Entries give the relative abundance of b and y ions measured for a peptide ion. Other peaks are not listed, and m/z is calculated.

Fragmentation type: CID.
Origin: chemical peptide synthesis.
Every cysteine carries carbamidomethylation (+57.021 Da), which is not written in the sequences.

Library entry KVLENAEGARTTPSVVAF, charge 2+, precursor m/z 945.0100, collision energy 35
1661.8494|3 y16
1553.8282|2 b15
1548.7653|4 y15
1419.7227|6 y14
1305.6797|4 y13
1270.6750|19 b12
1234.6426|8 y12
1169.6273|2 b11
1105.6000|15 y11
1068.5796|6 b10
1048.5786|2 y10
977.5414|8 y9
912.4785|9 b9
880.9625|2 y17^2
862.4705|97 b17^2
841.4414|6 b8
831.4283|7 y16^2
826.9520|100 b16^2
821.4404|2 y8
784.4199|7 b7
777.4177|25 b15^2
727.8835|4 b14^2
720.3926|1 y7
710.3650|1 y14^2
684.3675|2 b13^2
655.3774|3 b6
653.3435|2 y13^2
635.8411|2 b12^2
619.3450|9 y6
584.3402|2 b5
470.2973|2 b4
341.2547|1 b3

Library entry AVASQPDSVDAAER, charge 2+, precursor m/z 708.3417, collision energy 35
1245.5706|2 y12
1174.5334|4 y11
1112.5219|1 b12
1087.5015|4 y10
1041.4847|2 b11
970.4476|1 b10
959.4429|100 y9
862.3901|2 y8
855.4207|3 b9
747.3632|2 y7
660.3311|2 y6
623.2889|13 y12^2
587.7704|5 y11^2
561.2627|6 y5
544.2543|2 y10^2
480.2251|1 y9^2
457.2405|17 b5
446.2358|2 y4
375.1987|2 y3
329.1819|3 b4
304.1616|2 y2
242.1499|3 b3

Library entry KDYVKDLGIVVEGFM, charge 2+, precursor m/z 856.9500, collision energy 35
1584.7979|11 y14
1469.7709|10 y13
1416.7733|9 b13
1359.7518|13 b12
1306.7075|5 y12
1230.7092|75 b11
1207.6392|19 y11
1131.6409|82 b10
1079.5442|7 y10
1032.5724|100 b9
964.5172|19 y9
919.4883|14 b8
862.4669|17 b7
794.4117|5 y7
792.9025|3 y14^2
782.4245|96 b14^2
749.3828|22 b6
735.3891|3 y13^2
708.8903|18 b13^2
681.3276|45 y6
680.3796|22 b12^2
653.8574|2 y12^2
634.3559|22 b5
615.8583|9 b11^2
604.3232|2 y11^2
582.2592|23 y5
566.3240|8 b10^2
516.7899|2 b9^2
506.2609|23 b4
483.1908|18 y4
460.2478|2 b8^2
407.1925|5 b3
354.1482|5 y3
297.1267|9 y2
244.1292|2 b2

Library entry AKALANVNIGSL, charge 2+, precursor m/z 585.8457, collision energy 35
1039.5895|19 b11
971.5520|10 y10
952.5574|46 b10
900.5149|12 y9
895.5359|100 b9
787.4308|39 y8
782.4519|40 b8
716.3937|29 y7
668.4090|67 b7
602.3508|37 y6
569.3406|25 b6
550.3271|4 y11^2
520.2984|93 b11^2
503.2824|97 y5
476.7823|7 b10^2
455.2976|53 b5
448.2716|2 b9^2
389.2395|26 y4
384.2605|37 b4
285.1739|3 b6^2
276.1554|33 y3
271.1765|5 b3
219.1339|22 y2
200.1394|10 b2